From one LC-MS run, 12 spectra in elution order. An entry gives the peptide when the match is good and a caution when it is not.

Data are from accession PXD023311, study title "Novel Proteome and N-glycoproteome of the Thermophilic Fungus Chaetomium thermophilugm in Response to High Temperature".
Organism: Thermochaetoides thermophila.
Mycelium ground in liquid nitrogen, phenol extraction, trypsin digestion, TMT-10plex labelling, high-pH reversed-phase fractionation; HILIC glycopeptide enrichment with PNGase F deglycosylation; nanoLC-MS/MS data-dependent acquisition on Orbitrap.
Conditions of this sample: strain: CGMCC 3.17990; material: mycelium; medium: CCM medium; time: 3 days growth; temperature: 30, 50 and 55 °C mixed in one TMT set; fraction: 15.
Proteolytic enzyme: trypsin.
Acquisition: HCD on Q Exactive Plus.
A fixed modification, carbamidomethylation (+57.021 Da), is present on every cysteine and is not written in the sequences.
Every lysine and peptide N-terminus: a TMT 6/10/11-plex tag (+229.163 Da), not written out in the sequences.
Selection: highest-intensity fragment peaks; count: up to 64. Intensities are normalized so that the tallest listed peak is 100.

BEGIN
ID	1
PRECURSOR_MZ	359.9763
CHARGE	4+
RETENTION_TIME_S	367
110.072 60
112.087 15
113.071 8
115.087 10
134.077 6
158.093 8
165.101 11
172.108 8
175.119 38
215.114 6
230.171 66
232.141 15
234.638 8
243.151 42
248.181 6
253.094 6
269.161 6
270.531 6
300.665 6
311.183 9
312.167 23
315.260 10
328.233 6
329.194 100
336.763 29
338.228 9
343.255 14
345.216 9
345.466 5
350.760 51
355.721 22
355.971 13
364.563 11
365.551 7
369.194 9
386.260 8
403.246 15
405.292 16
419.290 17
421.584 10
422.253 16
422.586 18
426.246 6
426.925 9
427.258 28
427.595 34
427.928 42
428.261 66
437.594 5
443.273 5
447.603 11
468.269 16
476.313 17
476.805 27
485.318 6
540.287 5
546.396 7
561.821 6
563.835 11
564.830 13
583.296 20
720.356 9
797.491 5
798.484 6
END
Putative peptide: LKHDRPGR
Assignment confidence: almost certain
Runners-up: none close
Intensity explained: 56% | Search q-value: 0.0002 | Precursor neutral mass: 1435.876 Da | Residues the ladder does not order: none
Matched peaks: y1 at 175.119, y2 at 232.141, y3 at 329.194, y3(2+) at 165.101, y4(2+) at 243.151, y5(2+) at 300.665, y6(2+) at 369.194, y7(3+) at 365.551, b1 at 343.255, b2(2+) at 350.760, b3(2+) at 419.290, b4(2+) at 476.805, y1-NH3 at 158.093, y2-NH3 at 215.114, y3-H2O at 311.183, y3-NH3 at 312.167, y4-NH3 at 468.269, y4-NH3(2+) at 234.638, y5-NH3 at 583.296, y6-NH3 at 720.356, a1 at 315.260, prec-NH3(4+) at 355.721, int(HD) at 253.094, H immonium at 110.072, R-NH3 immonium at 112.087, tag ion at 230.171, prec-NH3(4+) 13C at 355.971

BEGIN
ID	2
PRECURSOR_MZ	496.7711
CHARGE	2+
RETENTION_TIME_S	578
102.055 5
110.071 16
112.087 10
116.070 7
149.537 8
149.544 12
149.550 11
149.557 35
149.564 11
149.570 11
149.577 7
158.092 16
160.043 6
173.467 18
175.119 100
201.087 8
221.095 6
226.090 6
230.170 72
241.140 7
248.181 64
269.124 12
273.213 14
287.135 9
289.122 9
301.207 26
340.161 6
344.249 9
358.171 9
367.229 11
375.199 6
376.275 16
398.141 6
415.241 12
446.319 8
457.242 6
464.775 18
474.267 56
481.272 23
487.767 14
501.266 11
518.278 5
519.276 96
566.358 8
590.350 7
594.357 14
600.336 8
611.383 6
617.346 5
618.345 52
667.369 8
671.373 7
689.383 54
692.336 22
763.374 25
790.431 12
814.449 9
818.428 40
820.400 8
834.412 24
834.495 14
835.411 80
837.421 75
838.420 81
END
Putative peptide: AM[Oxidation]GIAER
Assignment confidence: less likely
Runners-up: none close
Precursor neutral mass: 991.528 Da
Matched peaks: y1 at 175.119, y3 at 375.199, y6 at 692.336, b1 at 301.207, b4 at 618.345, b5 at 689.383, b6 at 818.428, y1-NH3 at 158.092, y2-NH3 at 287.135, y3-NH3 at 358.171, b4-H2O at 600.336, b5-H2O at 671.373, a1 at 273.213, a4 at 590.350, a6 at 790.431, prec-CH4SO(2+) at 464.775, prec-H2O(2+) at 487.767, E immonium at 102.055, R-NH3 immonium at 112.087, tag ion at 230.170

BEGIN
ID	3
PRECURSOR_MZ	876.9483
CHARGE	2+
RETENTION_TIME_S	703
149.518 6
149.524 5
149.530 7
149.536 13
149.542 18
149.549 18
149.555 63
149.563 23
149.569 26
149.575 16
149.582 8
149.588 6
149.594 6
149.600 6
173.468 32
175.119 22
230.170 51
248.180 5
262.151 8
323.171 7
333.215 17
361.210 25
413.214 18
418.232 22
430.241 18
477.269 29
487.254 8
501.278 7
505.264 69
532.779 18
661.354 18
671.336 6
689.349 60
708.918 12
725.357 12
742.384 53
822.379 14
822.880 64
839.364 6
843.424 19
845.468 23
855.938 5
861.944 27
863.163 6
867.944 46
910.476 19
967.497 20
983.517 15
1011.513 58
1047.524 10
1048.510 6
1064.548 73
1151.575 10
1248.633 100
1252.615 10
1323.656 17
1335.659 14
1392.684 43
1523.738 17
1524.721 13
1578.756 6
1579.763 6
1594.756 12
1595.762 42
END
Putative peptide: MGSPSPGPAPGSAPASR
Assignment confidence: almost certain
Runners-up: none close
Intensity explained: 64% | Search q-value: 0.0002 | Precursor neutral mass: 1751.882 Da | Residues the ladder does not order: P8-A9, P10-S12, P14-A15
Matched peaks: y1 at 175.119, y2 at 262.151, y4 at 430.241, y5 at 501.278, y8 at 742.384, y10 at 910.476, y11 at 967.497, y12 at 1064.548, y12(2+) at 532.779, y13 at 1151.575, y14 at 1248.633, y15 at 1335.659, y16 at 1392.684, b1 at 361.210, b2 at 418.232, b3 at 505.264, b5 at 689.349, b7 at 843.424, b9 at 1011.513, b12 at 1252.615, b13 at 1323.656, y4-NH3 at 413.214, y8-NH3 at 725.357, y12-NH3 at 1047.524, b3-H2O at 487.254, b5-H2O at 671.336, a1 at 333.215, a3 at 477.269, a5 at 661.354, a9 at 983.517, prec-H2O(2+) at 867.944, int(PGPA) at 323.171, tag ion at 230.170

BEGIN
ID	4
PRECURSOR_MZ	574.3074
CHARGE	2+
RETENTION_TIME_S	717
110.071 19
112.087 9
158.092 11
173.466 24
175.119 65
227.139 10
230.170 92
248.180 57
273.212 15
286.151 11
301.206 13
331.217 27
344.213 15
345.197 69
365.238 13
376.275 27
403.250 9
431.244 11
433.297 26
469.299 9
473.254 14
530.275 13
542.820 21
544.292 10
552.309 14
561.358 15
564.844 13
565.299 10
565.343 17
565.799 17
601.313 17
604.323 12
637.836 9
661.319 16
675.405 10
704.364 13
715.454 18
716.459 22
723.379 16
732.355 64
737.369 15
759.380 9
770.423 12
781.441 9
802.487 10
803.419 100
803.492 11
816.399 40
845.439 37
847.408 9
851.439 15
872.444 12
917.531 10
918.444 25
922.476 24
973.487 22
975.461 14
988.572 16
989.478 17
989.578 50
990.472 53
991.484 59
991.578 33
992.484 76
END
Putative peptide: ANEGMLQR
Assignment confidence: more likely than not
Runners-up: none close
Precursor neutral mass: 1146.600 Da
Matched peaks: y1 at 175.119, y5 at 604.323, y7 at 847.408, b1 at 301.206, b3 at 544.292, b4 at 601.313, b5 at 732.355, b6 at 845.439, b7 at 973.487, y1-NH3 at 158.092, y2-NH3 at 286.151, y4-NH3 at 530.275, a1 at 273.212, a5 at 704.364, prec-H2O(2+) at 565.299, prec-NH3(2+) at 565.799, R-NH3 immonium at 112.087, tag ion at 230.170

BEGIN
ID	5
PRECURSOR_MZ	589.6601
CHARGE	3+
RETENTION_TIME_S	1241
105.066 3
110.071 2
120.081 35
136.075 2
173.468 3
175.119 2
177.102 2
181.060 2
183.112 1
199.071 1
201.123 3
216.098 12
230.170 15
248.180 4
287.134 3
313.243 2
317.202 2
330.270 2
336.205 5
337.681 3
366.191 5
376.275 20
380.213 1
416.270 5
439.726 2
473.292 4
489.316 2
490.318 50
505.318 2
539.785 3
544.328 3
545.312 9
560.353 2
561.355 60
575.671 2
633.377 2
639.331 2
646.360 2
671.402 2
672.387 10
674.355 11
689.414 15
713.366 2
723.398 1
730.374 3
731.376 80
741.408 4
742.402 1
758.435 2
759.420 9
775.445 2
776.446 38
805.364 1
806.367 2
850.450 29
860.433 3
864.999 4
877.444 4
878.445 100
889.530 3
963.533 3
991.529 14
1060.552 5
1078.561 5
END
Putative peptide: SVEEGFISQANK
Assignment confidence: almost certain
Runners-up: none close
Intensity explained: 88% | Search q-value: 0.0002 | Precursor neutral mass: 1765.958 Da | Residues the ladder does not order: none
Matched peaks: y1 at 376.275, y2 at 490.318, y3 at 561.355, y4 at 689.414, y5 at 776.446, y6 at 889.530, b1 at 317.202, b2 at 416.270, b3 at 545.312, b4 at 674.355, b5 at 731.376, b6 at 878.445, b7 at 991.529, b8 at 1078.561, y2-NH3 at 473.292, y3-NH3 at 544.328, y4-H2O at 671.402, y4-NH3 at 672.387, y5-H2O at 758.435, y5-NH3 at 759.420, y5-NH3(2+) at 380.213, b5-H2O at 713.366, b6-H2O at 860.433, b8-H2O at 1060.552, a4 at 646.360, a6 at 850.450, a7 at 963.533, int(IS-H2O) at 183.112, int(IS) at 201.123, int(SQ) at 216.098, int(SQA) at 287.134, F immonium at 120.081, tag ion at 230.170

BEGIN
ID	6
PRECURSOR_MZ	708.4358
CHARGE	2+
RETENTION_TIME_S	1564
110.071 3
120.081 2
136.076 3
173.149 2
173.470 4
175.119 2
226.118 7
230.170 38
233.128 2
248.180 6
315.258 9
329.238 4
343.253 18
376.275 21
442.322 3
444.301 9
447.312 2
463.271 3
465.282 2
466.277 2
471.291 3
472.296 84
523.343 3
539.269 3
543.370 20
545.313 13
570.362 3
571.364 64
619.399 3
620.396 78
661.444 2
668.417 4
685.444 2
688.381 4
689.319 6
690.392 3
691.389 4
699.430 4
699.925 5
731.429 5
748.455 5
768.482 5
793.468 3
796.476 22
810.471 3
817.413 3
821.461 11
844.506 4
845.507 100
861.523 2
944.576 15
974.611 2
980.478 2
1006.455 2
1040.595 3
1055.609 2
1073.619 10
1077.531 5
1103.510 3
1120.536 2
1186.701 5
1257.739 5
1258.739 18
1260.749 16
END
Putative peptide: LEVPQPFK
Assignment confidence: almost certain
Runners-up: none close
Intensity explained: 76% | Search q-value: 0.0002 | Precursor neutral mass: 1414.857 Da | Residues the ladder does not order: none
Matched peaks: y1 at 376.275, y2 at 523.343, y3 at 620.396, y4 at 748.455, y5 at 845.507, y6 at 944.576, y7 at 1073.619, b1 at 343.253, b2 at 472.296, b3 at 571.364, b4 at 668.417, b5 at 796.476, b7 at 1040.595, y4-NH3 at 731.429, y7-H2O at 1055.609, a1 at 315.258, a2 at 444.301, a3 at 543.370, a5 at 768.482, prec-H2O(2+) at 699.430, prec-NH3(2+) at 699.925, int(PQ) at 226.118, F immonium at 120.081, tag ion at 230.170

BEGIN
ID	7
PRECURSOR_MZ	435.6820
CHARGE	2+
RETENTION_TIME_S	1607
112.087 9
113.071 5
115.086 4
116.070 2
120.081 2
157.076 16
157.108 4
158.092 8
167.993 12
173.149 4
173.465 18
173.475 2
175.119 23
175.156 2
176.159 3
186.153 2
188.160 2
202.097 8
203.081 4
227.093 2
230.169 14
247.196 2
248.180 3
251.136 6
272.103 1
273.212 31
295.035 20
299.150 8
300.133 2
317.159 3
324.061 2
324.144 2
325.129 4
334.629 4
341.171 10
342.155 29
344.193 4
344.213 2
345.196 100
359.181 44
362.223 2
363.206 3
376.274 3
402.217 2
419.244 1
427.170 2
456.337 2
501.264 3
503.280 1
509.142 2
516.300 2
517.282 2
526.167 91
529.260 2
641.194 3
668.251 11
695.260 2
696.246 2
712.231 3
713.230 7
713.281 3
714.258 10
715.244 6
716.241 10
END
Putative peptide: unknown
Precursor neutral mass: 869.349 Da

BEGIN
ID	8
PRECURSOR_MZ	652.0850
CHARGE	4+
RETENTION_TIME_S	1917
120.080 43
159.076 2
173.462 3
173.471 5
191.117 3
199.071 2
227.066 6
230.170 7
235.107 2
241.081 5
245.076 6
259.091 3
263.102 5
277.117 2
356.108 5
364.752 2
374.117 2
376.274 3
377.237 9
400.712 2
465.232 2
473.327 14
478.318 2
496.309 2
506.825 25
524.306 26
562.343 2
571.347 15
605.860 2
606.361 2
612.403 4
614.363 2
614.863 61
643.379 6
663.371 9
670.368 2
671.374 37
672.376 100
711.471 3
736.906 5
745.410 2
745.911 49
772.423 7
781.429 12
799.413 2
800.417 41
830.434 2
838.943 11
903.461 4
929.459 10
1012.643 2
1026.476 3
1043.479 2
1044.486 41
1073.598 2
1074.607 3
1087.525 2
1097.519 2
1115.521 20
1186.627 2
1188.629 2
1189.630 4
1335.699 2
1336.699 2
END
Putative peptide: FFFEEDAFDSEGNLVRPK
Assignment confidence: almost certain
Runners-up: none close
Intensity explained: 93% | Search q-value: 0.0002 | Precursor neutral mass: 2604.311 Da | Residues the ladder does not order: N13-L14, V15-R16
Matched peaks: y1 at 376.274, y2 at 473.327, y4(2+) at 364.752, y6(2+) at 478.318, y7 at 1012.643, y7(2+) at 506.825, y8(2+) at 571.347, y9(2+) at 614.863, y10(2+) at 672.376, y11(2+) at 745.911, y12(2+) at 781.429, y13(2+) at 838.943, y14(2+) at 903.461, b1 at 377.237, b2 at 524.306, b3 at 671.374, b4 at 800.417, b5 at 929.459, b6 at 1044.486, b7 at 1115.521, y3-NH3 at 612.403, y4-NH3 at 711.471, y8-H2O(2+) at 562.343, y9-H2O(2+) at 605.860, y10-H2O(2+) at 663.371, y11-H2O(2+) at 736.906, y12-H2O(2+) at 772.423, y13-NH3(2+) at 830.434, b6-H2O at 1026.476, b7-H2O at 1097.519, a2 at 496.309, a3 at 643.379, a7 at 1087.525, int(ED-H2O) at 227.066, int(FD-CO) at 235.107, int(EE-H2O) at 241.081, int(ED) at 245.076, int(EE) at 259.091, int(FD) at 263.102, int(FE) at 277.117, int(EED-H2O) at 356.108, int(EED) at 374.117, F immonium at 120.080, tag ion at 230.170, y9-H2O(2+) 13C at 606.361

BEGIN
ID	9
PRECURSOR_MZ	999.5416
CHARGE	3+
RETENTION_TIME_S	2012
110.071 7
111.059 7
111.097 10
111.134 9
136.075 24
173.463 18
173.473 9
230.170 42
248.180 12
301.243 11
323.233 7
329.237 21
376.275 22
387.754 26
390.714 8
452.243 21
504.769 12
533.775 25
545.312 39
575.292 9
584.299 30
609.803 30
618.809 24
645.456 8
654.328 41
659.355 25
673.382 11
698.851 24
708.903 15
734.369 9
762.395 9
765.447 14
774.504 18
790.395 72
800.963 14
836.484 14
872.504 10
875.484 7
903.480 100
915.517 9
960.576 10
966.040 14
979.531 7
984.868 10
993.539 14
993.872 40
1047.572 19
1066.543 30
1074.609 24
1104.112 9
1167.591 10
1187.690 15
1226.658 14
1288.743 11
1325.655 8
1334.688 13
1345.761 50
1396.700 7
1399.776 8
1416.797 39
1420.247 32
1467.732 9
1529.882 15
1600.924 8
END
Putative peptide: VTDNMIYTSAAALAGTLNADEIRK
Assignment confidence: almost certain
Runners-up: none close
Intensity explained: 71% | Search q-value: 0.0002 | Precursor neutral mass: 2995.603 Da | Residues the ladder does not order: T2-D3, S9-A10, N18-D20, I22-R23
Matched peaks: y1 at 376.275, y3 at 645.456, y3(2+) at 323.233, y4 at 774.504, y4(2+) at 387.754, y7 at 1074.609, y8 at 1187.690, y9 at 1288.743, y10 at 1345.761, y10(2+) at 673.382, y11 at 1416.797, y11(2+) at 708.903, y12 at 1529.882, y12(2+) at 765.447, y13 at 1600.924, y13(2+) at 800.963, y14(2+) at 836.484, y16(2+) at 915.517, y17(2+) at 966.040, y18(2+) at 1047.572, y19(2+) at 1104.112, y21(2+) at 1226.658, y23(2+) at 1334.688, b1 at 329.237, b3 at 545.312, b4 at 659.355, b5 at 790.395, b6 at 903.480, b7 at 1066.543, b8 at 1167.591, b10 at 1325.655, b11 at 1396.700, b12 at 1467.732, y5-NH3 at 872.504, y11-NH3 at 1399.776, a1 at 301.243, a5 at 762.395, a6 at 875.484, prec-H2O(3+) at 993.539, prec-NH3(3+) at 993.872, Y immonium at 136.075, tag ion at 230.170

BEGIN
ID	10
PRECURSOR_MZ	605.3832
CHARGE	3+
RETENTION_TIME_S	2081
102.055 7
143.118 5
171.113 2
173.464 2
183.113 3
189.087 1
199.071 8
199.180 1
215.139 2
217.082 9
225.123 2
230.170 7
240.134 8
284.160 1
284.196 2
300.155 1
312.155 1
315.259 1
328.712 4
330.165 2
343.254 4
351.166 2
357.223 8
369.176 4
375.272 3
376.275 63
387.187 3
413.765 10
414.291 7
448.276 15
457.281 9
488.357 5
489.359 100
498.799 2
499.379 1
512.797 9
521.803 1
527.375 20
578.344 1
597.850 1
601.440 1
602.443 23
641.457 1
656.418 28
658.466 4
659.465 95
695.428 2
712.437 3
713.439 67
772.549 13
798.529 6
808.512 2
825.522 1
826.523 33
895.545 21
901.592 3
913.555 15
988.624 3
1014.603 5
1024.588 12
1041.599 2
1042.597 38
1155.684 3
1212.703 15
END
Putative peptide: IAIEGLSELGILK
Assignment confidence: almost certain
Runners-up: none close
Intensity explained: 86% | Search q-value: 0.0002 | Precursor neutral mass: 1813.128 Da | Residues the ladder does not order: none
Matched peaks: y1 at 376.275, y2 at 489.359, y3 at 602.443, y4 at 659.465, y5 at 772.549, y6 at 901.592, y7 at 988.624, b1 at 343.254, b2 at 414.291, b3 at 527.375, b4 at 656.418, b5 at 713.439, b6 at 826.523, b7 at 913.555, b8 at 1042.597, b9 at 1155.684, b10 at 1212.703, y4-H2O at 641.457, b5-H2O at 695.428, b6-H2O at 808.512, b7-H2O at 895.545, b8-H2O at 1024.588, a1 at 315.259, a3 at 499.379, a6 at 798.529, a8 at 1014.603, int(GL-CO) at 143.118, int(GL) at 171.113, int(SE-CO) at 189.087, int(SE-H2O) at 199.071, int(SE) at 217.082, int(LGI) at 284.196, int(IEG) at 300.155, int(LSE-H2O) at 312.155, int(LSE) at 330.165, int(EGLS) at 387.187, E immonium at 102.055, tag ion at 230.170

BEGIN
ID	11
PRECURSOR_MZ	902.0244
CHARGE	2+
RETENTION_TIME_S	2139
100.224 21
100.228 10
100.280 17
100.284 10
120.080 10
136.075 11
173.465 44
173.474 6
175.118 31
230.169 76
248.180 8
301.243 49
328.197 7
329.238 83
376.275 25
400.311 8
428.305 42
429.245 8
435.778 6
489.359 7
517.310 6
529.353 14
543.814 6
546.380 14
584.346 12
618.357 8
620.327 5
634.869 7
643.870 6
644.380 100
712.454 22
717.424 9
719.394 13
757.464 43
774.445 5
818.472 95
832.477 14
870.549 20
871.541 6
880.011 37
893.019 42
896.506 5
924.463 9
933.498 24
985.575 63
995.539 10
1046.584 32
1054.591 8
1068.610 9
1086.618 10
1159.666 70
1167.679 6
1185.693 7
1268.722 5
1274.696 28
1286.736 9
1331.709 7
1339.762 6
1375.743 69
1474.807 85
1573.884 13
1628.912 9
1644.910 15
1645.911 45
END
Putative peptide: VVTDIIDTVTATGIR
Assignment confidence: almost certain
Runners-up: none close
Intensity explained: 71% | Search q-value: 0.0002 | Precursor neutral mass: 1802.034 Da | Residues the ladder does not order: A11-I14
Matched peaks: y1 at 175.118, y5 at 517.310, y6 at 618.357, y7 at 717.424, y8 at 818.472, y9 at 933.498, y10 at 1046.584, y11 at 1159.666, y12 at 1274.696, y13 at 1375.743, y14 at 1474.807, b1 at 329.238, b2 at 428.305, b3 at 529.353, b4 at 644.380, b5 at 757.464, b6 at 870.549, b7 at 985.575, b8 at 1086.618, b9 at 1185.693, b10 at 1286.736, y3-NH3 at 328.197, y4-NH3 at 429.245, b8-H2O at 1068.610, b9-H2O at 1167.679, b10-H2O at 1268.722, b11-H2O at 1339.762, a1 at 301.243, a2 at 400.311, prec-H2O(2+) at 893.019, tag ion at 230.169

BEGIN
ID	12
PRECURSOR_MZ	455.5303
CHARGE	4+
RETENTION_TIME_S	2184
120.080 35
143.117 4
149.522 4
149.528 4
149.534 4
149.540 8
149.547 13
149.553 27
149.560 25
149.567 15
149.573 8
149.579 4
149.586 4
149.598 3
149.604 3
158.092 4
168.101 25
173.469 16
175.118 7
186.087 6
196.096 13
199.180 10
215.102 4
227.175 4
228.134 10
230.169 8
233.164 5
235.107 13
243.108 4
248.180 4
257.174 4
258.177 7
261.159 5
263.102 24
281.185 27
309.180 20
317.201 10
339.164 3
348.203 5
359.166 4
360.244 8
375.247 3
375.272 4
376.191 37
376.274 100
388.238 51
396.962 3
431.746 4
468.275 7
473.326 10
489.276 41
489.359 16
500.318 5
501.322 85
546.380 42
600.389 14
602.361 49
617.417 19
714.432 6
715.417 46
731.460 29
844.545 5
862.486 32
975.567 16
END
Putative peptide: SALVDFLINAGIK
Assignment confidence: almost certain
Runners-up: none close
Intensity explained: 60% | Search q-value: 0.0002 | Precursor neutral mass: 1818.092 Da | Residues the ladder does not order: none
Matched peaks: y1 at 376.274, y2 at 489.359, y3 at 546.380, y4 at 617.417, y5 at 731.460, y6 at 844.545, b1 at 317.201, b2 at 388.238, b3 at 501.322, b4 at 600.389, b5 at 715.417, b6 at 862.486, b7 at 975.567, y5-NH3 at 714.432, a2 at 360.244, a3 at 473.326, int(NA-CO) at 158.092, int(NA) at 186.087, int(LI-CO) at 199.180, int(VD) at 215.102, int(LI) at 227.175, int(IN) at 228.134, int(FL-CO) at 233.164, int(DF-CO) at 235.107, int(NAG) at 243.108, int(FL) at 261.159, int(DF) at 263.102, F immonium at 120.080, tag ion at 230.169